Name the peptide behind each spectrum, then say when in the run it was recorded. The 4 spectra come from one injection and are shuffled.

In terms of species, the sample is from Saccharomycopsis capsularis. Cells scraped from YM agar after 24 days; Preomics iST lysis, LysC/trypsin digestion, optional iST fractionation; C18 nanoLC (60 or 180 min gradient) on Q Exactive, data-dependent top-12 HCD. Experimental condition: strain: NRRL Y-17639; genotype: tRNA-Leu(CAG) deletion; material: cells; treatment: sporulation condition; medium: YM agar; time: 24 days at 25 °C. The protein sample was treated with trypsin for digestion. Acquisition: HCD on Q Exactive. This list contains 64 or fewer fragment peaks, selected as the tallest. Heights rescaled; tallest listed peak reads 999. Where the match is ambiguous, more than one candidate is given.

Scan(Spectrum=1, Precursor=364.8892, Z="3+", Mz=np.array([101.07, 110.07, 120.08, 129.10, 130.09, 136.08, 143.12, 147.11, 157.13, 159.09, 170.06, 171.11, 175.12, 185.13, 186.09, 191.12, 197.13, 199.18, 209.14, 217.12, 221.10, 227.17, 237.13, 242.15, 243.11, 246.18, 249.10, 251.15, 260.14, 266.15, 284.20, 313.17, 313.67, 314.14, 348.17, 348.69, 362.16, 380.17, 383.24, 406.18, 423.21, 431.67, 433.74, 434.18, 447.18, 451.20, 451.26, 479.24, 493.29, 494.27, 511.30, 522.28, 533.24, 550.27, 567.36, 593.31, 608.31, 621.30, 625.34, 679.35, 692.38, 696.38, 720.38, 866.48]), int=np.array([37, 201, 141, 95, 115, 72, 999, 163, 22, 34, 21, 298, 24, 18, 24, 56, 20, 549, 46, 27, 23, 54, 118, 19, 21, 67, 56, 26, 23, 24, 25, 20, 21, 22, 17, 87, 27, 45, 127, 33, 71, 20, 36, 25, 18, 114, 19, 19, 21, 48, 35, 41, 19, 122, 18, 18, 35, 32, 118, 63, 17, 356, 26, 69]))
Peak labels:
147.11  y1
246.18  y2
383.24  y3
511.30  y4
625.34  y5
313.17  y5^2+
696.38  y6
348.69  y6^2+
866.48  y8
433.74  y8^2+
227.17  b2
284.20  b3
129.10  y1-H2O
130.09  y1-NH3
493.29  y4-H2O
494.27  y4-NH3
608.31  y5-NH3
679.35  y6-NH3
199.18  a2
143.12  internal IG-CO
157.13  internal IA-CO
171.11  internal IG
185.13  internal IA
186.09  internal AN
209.14  internal HV-CO
237.13  internal HV
242.15  internal GIA
243.11  internal NQ
314.14  internal ANQ
380.17  internal NQH
451.20  internal ANQH
479.24  internal NQHV
101.07  Imm-Q
110.07  Imm-H
Candidate peptides:
- IIGIANQHVK - near certain, 99%
RT (min): 34.0

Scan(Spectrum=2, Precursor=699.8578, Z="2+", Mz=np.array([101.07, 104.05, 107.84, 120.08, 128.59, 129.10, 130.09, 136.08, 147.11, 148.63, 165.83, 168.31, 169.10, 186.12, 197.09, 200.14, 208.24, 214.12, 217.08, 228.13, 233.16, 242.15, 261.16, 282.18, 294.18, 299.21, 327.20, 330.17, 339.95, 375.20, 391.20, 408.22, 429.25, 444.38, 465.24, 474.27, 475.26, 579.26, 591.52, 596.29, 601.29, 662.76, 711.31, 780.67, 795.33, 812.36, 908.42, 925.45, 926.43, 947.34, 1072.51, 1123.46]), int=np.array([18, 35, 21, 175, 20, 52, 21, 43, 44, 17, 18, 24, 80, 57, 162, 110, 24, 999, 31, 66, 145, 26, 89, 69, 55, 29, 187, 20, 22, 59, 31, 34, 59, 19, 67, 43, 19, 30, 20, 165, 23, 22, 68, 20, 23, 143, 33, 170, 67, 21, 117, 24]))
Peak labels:
147.11  y1
294.18  y2
408.22  y3
465.24  y4
596.29  y5
711.31  y6
812.36  y7
925.45  y8
1072.51  y9
214.12  b2
327.20  b3
474.27  b4
129.10  y1-H2O
130.09  y1-NH3
391.20  y3-NH3
579.26  y5-NH3
795.33  y7-NH3
908.42  y8-NH3
197.09  b2-NH3
186.12  a2
299.21  a3
200.14  internal NI-CO
217.08  internal TD
228.13  internal NI
233.16  internal IF-CO
261.16  internal IF
375.20  internal NIF
104.05  Imm-M
120.08  Imm-F
Candidate peptides:
- VNIFLTDMGNFK - near certain, 99%
RT (min): 125.2

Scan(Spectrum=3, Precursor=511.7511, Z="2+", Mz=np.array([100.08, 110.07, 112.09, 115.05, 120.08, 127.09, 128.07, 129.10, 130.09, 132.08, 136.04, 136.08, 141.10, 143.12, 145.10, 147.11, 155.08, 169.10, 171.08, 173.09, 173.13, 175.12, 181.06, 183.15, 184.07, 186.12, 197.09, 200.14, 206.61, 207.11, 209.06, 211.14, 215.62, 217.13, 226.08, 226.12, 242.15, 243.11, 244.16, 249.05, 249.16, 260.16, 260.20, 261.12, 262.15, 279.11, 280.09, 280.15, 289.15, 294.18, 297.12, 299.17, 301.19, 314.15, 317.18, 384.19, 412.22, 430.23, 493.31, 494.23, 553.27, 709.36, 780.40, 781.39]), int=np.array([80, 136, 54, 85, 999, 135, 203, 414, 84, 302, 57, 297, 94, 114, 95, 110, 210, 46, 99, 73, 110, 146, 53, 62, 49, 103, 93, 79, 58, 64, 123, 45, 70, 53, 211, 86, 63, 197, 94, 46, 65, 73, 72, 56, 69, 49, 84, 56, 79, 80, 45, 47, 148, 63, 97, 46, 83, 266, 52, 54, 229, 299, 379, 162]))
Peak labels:
175.12  y1
262.15  y2
553.27  y4
709.36  y6
780.40  y7
243.11  b2
314.15  b3
226.08  b2-NH3
297.12  b3-NH3
112.09  Imm-R-NH3
136.08  Imm-Y
Candidate peptides:
- NQAGVYQSR - near certain, 98%
RT (min): 12.0

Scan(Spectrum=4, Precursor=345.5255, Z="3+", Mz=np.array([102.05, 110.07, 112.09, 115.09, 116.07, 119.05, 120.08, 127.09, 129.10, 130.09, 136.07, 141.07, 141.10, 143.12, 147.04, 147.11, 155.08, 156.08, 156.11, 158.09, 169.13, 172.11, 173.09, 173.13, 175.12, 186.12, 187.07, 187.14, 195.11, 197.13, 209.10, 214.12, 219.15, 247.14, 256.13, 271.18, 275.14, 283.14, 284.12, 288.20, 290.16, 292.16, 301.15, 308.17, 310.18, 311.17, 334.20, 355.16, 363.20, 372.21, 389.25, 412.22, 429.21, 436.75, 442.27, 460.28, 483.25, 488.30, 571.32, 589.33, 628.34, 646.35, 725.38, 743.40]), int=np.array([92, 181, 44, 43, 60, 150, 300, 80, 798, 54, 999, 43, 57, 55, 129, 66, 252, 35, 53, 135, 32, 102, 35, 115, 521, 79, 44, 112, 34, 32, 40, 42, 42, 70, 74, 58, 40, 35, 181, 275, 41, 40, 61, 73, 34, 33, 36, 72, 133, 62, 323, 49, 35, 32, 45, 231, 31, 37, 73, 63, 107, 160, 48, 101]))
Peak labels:
175.12  y1
288.20  y2
389.25  y3
460.28  y4
589.33  y5
646.35  y6
743.40  y7
372.21  y7^2+
292.16  b2
195.11  b3^2+
158.09  y1-NH3
271.18  y2-NH3
186.12  y3-H2O^2+
442.27  y4-H2O
571.32  y5-H2O
628.34  y6-H2O
725.38  y7-H2O
363.20  y7-H2O^2+
275.14  b2-NH3
429.21  b4-NH3
127.09  internal PG-CO
155.08  internal PG
173.09  internal AT
187.07  internal GE
284.12  internal PGE
355.16  internal PGEA
412.22  internal KPGE
102.05  Imm-E
112.09  Imm-R-NH3
136.07  Imm-Y
Candidate peptides:
- YKPGEATLR - near certain, 98%
RT (min): 21.3